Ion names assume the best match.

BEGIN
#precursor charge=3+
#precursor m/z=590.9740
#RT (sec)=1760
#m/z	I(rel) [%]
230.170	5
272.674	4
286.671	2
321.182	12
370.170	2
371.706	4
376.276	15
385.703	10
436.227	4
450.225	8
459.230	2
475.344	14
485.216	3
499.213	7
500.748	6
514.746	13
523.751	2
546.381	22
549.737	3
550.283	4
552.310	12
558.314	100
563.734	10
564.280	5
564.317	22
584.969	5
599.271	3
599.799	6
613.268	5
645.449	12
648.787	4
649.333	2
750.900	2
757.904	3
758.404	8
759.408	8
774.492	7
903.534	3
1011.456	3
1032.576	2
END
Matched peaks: y1 +K[+229.1629] (376.276); y2 +V (475.344); y3 +A (546.381); y4 +V (645.449); y5 +E (774.492); y6 +E (903.534); y7 +E (1032.576); b3++ +[+229.1629]-GRE (286.671); b4++ +S[+79.9663] (370.170); b6++ +EE (499.213); b7++ +E (563.734); b8++ +V (613.268); b9++ +A (648.787); b4-H3PO4++ (321.182); b5-H3PO4++ (385.703); b6-H3PO4++ (450.225); b7-H3PO4++ (514.746); b8-H3PO4++ (564.280); b9-H3PO4++ (599.799); b10-H3PO4++ (649.333); precursor-H3PO4+++ (558.314); precursor-H2O+++ (584.969); tag ion (230.170)
ID: [+229.1629]-GRES[+79.9663]EEEVAVK[+229.1629]
Chance of being right: 0.99
Competing matches: -
Mods: a TMT 6/10/11-plex tag on the N-terminus, phosphorylation on S4 and a TMT 6/10/11-plex tag on K11; Molecular formula: C66[13C]8H126N17[15N]2O28P; Calculated monoisotopic mass: 1769.8966 Da; Explained intensity: 74%; Cleavages seen: 8 of 10; Protein's organism: Mus musculus; Neutral mass: 1769.900 Da; Order not fixed by the main ion series: G1-E3

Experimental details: Sampled organism(s): Mus musculus. Sample details: strain: C57BL/6J; material: quadriceps muscle; extract: TiO2 phosphopeptide enrichment (acetyl-lysine flow-through); sex: male; mixed groups: young, aged, aged + Corylin, pooled reference. The proteins underwent trypsin digestion. The data come from Orbitrap Fusion Lumos.